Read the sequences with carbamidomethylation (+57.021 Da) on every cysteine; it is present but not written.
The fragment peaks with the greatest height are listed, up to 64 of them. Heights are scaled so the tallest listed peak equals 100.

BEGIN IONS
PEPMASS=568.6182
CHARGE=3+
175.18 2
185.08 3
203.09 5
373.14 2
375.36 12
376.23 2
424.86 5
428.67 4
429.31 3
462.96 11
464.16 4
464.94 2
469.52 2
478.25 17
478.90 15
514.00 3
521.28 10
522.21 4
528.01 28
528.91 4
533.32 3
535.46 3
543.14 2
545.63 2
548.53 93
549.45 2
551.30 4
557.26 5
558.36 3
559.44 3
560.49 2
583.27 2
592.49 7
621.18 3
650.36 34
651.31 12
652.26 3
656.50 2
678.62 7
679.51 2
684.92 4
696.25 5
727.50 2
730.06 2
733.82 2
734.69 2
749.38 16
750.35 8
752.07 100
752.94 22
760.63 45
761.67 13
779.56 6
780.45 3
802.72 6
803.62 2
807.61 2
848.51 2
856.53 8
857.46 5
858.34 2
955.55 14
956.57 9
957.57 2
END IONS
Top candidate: ALEDKVAEVVEDCVK
Match confidence: 99%
Alternatives: none
Mods: only the fixed ones
Error: -7.0 ppm
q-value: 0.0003
Source protein: Pyruvate dehydrogenase E1 component subunit alpha (CHLRE_02g099850v5, A0A2K3E272)
Position in protein: 405-419
Protein's organism: Chlamydomonas reinhardtii
Order taken from the database: A1-L2, E3-D4, V6-E8, D12-V14
Labelled peaks:
521.28,y4+
650.36,y5+
749.38,y6+
375.36,y6++
424.86,y7++
760.63,y13++
185.08,b2+
429.31,b4+
557.26,b5+
856.53,b8+
428.67,b8++
955.55,b9+
478.25,b9++
528.01,b10++
592.49,b11++
779.56,b14++
522.21,y4+ isotope
651.31,y5+ isotope
750.35,y6+ isotope
857.46,b8+ isotope
956.57,b9+ isotope

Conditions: Sample source (organism): Chlamydomonas reinhardtii. Sample details: run type: fraction series; strain: UTEX 2337 (cell wall-less); material: whole cells; extract: nuclear extract (CelLytic PN kit); method: size exclusion fractionation (BioSep-SEC-s4000), Orbitrap Fusion; fraction: 34. Digestion of the proteins employed trypsin. The fragment scans are low resolution (about ±0.5 m/z).